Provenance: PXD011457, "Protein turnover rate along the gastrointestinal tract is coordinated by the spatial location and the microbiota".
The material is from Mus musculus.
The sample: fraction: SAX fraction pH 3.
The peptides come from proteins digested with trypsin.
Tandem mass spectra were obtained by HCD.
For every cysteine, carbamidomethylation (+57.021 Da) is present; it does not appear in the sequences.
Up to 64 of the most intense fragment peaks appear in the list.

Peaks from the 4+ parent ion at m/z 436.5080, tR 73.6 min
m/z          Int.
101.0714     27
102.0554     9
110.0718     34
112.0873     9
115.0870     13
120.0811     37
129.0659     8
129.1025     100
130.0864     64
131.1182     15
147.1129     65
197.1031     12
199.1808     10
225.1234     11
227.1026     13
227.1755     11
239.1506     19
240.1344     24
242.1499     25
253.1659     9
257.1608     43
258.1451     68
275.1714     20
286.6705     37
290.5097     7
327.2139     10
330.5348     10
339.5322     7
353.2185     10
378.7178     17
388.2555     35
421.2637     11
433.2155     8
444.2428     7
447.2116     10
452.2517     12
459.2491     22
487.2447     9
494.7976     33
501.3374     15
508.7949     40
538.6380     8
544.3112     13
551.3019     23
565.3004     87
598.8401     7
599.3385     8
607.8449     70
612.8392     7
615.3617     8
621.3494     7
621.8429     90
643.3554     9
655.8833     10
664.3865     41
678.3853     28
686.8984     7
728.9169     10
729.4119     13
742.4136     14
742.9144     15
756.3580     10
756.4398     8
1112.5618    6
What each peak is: 147.1129 = y1 +K, 275.1714 = y2 +Q, 388.2555 = y3 +L, 501.3374 = y4 +I, 327.2139 = b3 +LGR, 487.2447 = b4 +C, 290.5097 = b7^3+ +ILR, 508.7949 = b8^2+ +F, 339.5322 = b8^3+, 621.8429 = b10^2+ +PE, 678.3853 = b11^2+ +I, 129.1025 = y1-H2O, 130.0864 = y1-NH3, 257.1608 = y2-H2O, 258.1451 = y2-NH3, 612.8392 = b10-H2O^2+, 459.2491 = a4, 101.0714 = immonium Q, 102.0554 = immonium E, 112.0873 = immonium R-NH3, 120.0811 = immonium F
Ranked matches: {"LGRCILRFPEILQK": "99%"}
Chemical formula: C79H135N23O19S
Error: +0.2 ppm
Matched intensity: 49%
Bonds covered: 8 of 13
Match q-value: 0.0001
Protein match: Arginine--tRNA ligase, cytoplasmic (Rars1, Q9D0I9)
Species: Mus musculus
Observed mass: 1742.003 Da
Stretches of unproven order: L1-R3, I5-R7, P9-E10